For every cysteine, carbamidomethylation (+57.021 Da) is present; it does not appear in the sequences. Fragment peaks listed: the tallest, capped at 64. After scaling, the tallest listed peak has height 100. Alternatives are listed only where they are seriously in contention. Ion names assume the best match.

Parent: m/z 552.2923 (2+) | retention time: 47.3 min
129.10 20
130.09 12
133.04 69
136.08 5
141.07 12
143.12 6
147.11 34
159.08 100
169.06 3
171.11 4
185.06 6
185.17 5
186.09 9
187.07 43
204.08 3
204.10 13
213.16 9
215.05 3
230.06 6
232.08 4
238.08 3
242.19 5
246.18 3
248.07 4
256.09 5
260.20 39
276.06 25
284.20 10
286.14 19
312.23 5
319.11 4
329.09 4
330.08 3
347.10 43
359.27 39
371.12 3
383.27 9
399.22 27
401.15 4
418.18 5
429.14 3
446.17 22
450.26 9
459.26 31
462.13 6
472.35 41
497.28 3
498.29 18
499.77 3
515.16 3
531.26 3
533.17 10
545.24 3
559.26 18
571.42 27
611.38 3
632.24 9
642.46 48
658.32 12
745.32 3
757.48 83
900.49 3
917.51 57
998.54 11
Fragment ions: 129.10 y1-H2O, 130.09 y1-NH3, 133.04 imm C(cam), 143.12 internal AV-CO, 147.11 y1, 159.08 a2, 169.06 b2-H2O, 171.11 internal AV, 185.17 internal VI-CO, 187.07 b2, 204.08 internal AC-CO, 213.16 internal VI, 232.08 internal AC, 242.19 y2-H2O, 248.07 internal CD-CO, 260.20 y2, 276.06 internal CD, 284.20 internal AVI, 286.14 internal DAV, 312.23 internal VIV, 319.11 a3, 329.09 b3-H2O, 347.10 b3, 359.27 y3, 383.27 internal AVIV, 399.22 internal DAVI, 446.17 internal CDAV, 450.26 y8-H2O++, 459.26 y8++, 462.13 b4, 472.35 y4, 515.16 b5-H2O, 533.17 b5, 571.42 y5, 632.24 b6, 642.46 y6, 745.32 b7, 757.48 y7, 900.49 y8-NH3, 917.51 y8
Proposed sequence: DACDAVIVLK
Confidence: 0.99
Chemical formula: C47H82N12O16S
Monoisotopic mass: 1102.5692 Da
Mass error: +0.7 ppm
Intensity explained: 85%
Backbone bonds with an ion: 8 of 9
Protein: D-lactate dehydrogenase (cytochrome) (SMUL_0787, A0AA86DYV9)
Species: Sulfurospirillum multivorans
Precursor neutral mass: 1102.570 Da

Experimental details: Species in the dataset: Sulfurospirillum multivorans and Sulfurospirillum cavolei NBRC 109482. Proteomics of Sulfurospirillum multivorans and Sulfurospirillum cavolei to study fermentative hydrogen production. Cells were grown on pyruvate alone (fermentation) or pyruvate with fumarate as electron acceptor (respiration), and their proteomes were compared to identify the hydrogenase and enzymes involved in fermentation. The sample: material: cells; extract: crude extract, short SDS gel cleanup. Proteins were cut into peptides with trypsin. The mass spectrometer used was Orbitrap Fusion, with HCD as the fragmentation method.